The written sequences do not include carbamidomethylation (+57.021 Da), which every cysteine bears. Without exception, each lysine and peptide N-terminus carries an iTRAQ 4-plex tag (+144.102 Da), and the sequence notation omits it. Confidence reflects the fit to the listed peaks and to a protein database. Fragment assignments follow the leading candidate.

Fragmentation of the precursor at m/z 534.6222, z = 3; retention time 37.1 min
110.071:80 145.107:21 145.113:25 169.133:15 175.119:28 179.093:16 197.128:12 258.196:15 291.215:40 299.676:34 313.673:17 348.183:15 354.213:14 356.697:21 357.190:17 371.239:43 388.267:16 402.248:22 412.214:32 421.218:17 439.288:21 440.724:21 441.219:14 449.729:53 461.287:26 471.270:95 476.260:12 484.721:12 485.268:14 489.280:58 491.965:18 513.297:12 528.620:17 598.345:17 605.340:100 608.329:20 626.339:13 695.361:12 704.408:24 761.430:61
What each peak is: {"y1": 175.12, "y3": 371.24, "y5": 605.34, "y6": 704.41, "y7": 761.43, "b1": 258.20, "b3": 402.25, "b4": 489.28, "b5": 626.34, "b5++": 313.67, "b6++": 357.19, "b7++": 421.22, "b8++": 449.73, "y3-NH3": 354.21, "b4-H2O": 471.27, "b5-H2O": 608.33, "b6-H2O": 695.36, "b6-H2O++": 348.18, "b7-H2O++": 412.21, "b8-H2O++": 440.72, "b8-NH3++": 441.22, "a4": 461.29, "a5": 598.35, "precursor-H2O+++": 528.62, "int PV-CO": 169.13, "int PV": 197.13, "immonium H": 110.07}
Leading candidate: LSGSHSQGVAYPVR 99%
Chemical formula: C67[13C]3H112N21[15N]O21; Monoisotopic mass: 1600.8443 Da; Precursor mass error: +0.3 ppm; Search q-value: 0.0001; Source protein: Basement membrane-specific heparan sulfate proteoglycan core protein (HSPG2, P98160); Protein's organism: Homo sapiens; Neutral mass: 1600.845 Da

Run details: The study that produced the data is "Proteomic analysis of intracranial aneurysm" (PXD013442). Biological source: Homo sapiens. Sample details: material: brain vessel tissue; groups in itraq mix: control and three intracranial aneurysm subgroups (pooled). The proteins were cleaved with trypsin. The peptide ions were fragmented by HCD; the mass spectrometer was LTQ Orbitrap.